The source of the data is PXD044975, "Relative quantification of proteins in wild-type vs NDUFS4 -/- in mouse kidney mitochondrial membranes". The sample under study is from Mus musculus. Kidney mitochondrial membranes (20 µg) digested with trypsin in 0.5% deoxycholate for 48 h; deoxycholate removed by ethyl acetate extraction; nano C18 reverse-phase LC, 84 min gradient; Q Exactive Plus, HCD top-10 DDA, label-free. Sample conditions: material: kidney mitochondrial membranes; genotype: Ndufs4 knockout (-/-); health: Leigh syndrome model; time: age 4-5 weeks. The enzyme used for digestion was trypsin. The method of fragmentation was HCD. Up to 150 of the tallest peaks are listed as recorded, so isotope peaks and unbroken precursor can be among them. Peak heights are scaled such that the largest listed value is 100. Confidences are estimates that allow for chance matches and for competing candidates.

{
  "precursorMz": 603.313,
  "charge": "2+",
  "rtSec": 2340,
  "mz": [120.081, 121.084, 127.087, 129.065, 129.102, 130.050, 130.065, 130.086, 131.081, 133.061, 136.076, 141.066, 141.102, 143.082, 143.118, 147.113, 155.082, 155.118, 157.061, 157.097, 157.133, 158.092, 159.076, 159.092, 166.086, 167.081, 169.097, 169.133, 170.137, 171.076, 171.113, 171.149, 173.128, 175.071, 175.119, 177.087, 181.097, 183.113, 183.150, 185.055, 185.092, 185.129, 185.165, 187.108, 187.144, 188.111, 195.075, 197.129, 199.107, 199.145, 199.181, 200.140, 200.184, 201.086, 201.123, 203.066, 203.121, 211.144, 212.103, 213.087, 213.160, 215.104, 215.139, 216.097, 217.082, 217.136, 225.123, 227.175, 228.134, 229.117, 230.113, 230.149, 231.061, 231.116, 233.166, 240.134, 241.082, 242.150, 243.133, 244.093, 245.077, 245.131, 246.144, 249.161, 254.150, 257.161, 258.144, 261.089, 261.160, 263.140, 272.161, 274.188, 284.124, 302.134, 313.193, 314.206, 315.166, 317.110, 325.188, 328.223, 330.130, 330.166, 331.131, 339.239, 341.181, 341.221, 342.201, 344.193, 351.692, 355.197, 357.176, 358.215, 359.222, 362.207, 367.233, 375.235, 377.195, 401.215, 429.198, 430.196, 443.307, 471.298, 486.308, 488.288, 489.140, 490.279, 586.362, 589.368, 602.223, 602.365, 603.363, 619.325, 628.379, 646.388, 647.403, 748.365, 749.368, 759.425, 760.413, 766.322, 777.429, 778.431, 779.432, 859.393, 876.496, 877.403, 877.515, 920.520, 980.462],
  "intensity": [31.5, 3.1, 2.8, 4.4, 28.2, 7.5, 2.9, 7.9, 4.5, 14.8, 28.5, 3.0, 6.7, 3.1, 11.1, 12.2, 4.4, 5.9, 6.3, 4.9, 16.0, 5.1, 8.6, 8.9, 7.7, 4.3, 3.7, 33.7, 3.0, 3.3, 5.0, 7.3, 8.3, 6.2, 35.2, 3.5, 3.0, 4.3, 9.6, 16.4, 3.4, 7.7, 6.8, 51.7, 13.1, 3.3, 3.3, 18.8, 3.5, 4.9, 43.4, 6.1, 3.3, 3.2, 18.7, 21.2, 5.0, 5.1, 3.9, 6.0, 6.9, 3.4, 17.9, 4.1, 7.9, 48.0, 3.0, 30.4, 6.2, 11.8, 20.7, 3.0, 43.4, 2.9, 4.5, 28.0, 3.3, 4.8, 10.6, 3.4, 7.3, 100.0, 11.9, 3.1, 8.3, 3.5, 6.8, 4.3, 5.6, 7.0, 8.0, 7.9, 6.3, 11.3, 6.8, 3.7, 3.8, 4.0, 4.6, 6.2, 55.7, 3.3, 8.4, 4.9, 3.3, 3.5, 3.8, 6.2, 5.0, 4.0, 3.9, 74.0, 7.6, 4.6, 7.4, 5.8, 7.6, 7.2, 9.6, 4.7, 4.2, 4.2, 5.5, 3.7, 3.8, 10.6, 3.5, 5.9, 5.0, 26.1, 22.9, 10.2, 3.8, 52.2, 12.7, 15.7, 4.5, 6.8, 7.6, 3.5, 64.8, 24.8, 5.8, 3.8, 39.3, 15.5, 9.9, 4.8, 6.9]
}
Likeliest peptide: DDVVMGTLTVR
Posterior probability: 0.99
Competing matches: none close
Modified residues: none
Theoretical neutral mass: 1204.6122 Da
Matched intensity: 25%
Backbone bonds with an ion: 8 of 10
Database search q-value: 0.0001
Protein's organism: Mus musculus
Precursor neutral mass: 1204.611 Da
Termini: one end was not made by the enzyme
Order not shown by the fragments: T7-L8
Marked peaks:
y1 +R	175.12
y2 +V	274.19
y3 +T	375.24
y5 +TL	589.37
y6 +G	646.39
y7 +M	777.43
y8 +V	876.50
y9 2+ +V	488.29
b2 +DD	231.06
b3 +V	330.13
b4 +V	429.20
y1-NH3	158.09
y2-NH3	257.16
y6-H2O	628.38
y7-H2O	759.43
a2	203.07
a3	302.13
internal-GTL-H2O	254.15
internal-GTL	272.16
internal-LTV	314.21
b3 13C	331.13
y7 13C	778.43
y7 13C2	779.43